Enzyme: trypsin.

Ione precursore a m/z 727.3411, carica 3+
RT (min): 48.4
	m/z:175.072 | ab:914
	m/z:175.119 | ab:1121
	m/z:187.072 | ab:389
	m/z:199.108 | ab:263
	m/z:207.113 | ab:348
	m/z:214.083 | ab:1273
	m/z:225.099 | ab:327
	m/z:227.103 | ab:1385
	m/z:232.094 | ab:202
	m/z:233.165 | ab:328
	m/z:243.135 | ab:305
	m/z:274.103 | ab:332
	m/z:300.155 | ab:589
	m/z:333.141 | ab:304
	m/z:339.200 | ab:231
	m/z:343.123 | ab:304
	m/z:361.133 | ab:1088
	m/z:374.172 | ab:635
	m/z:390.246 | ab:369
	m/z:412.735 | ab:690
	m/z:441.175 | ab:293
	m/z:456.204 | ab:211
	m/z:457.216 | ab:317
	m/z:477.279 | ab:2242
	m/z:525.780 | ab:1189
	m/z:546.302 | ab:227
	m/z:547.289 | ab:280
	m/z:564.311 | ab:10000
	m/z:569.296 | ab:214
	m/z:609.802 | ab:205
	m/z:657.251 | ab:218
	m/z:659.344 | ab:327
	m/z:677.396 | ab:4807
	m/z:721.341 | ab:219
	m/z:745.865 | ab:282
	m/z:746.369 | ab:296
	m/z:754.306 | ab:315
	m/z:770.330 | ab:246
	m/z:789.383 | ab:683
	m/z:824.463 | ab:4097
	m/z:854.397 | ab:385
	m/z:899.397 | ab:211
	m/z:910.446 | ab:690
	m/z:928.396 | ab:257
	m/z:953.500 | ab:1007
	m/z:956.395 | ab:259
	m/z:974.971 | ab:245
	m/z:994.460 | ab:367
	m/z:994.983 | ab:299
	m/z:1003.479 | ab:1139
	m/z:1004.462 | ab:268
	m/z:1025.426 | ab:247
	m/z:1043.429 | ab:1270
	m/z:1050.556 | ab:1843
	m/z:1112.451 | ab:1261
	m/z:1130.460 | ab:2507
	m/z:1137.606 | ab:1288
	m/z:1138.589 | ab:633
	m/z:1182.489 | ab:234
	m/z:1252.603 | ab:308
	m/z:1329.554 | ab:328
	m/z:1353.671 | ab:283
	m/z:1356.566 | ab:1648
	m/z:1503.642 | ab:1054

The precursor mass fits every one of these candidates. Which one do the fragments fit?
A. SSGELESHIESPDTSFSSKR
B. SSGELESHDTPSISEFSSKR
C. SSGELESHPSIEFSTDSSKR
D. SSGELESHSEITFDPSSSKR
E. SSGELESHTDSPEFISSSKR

(E)
Counting the matched b and y ions gives 12 for A, 16 for B, 12 for C, 16 for D and 27 for E.

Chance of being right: 0.99
Assigned peaks: 175.119 -> y1; 390.246 -> y3; 477.279 -> y4; 564.311 -> y5; 677.396 -> y6; 339.200 -> y6++; 824.463 -> y7; 412.735 -> y7++; 953.500 -> y8; 1050.556 -> y9; 525.780 -> y9++; 569.296 -> y10++; 1252.603 -> y11; 1353.671 -> y12; 745.865 -> y13++; 789.383 -> y14++; 910.446 -> y16++; 974.971 -> y17++; 1003.479 -> y18++; 175.072 -> b2; 232.094 -> b3; 361.133 -> b4; 928.396 -> b9; 1043.429 -> b10; 1130.460 -> b11; 1356.566 -> b13; 1503.642 -> b14; 546.302 -> y5-H2O; 547.289 -> y5-NH3; 214.083 -> b3-H2O; 343.123 -> b4-H2O; 456.204 -> b5-H2O; 1025.426 -> b10-H2O; 1112.451 -> b11-H2O; 994.460 -> b19-H2O++; 333.141 -> a4; 721.341 -> precursor-H2O+++; 187.072 -> GE internal; 199.108 -> PE-CO internal; 225.099 -> SH internal; 227.103 -> PE internal; 243.135 -> EL internal; 274.103 -> SGE internal; 300.155 -> GEL internal; 374.172 -> PEF internal; 441.175 -> SHTD internal; 746.369 -> y13++ isotope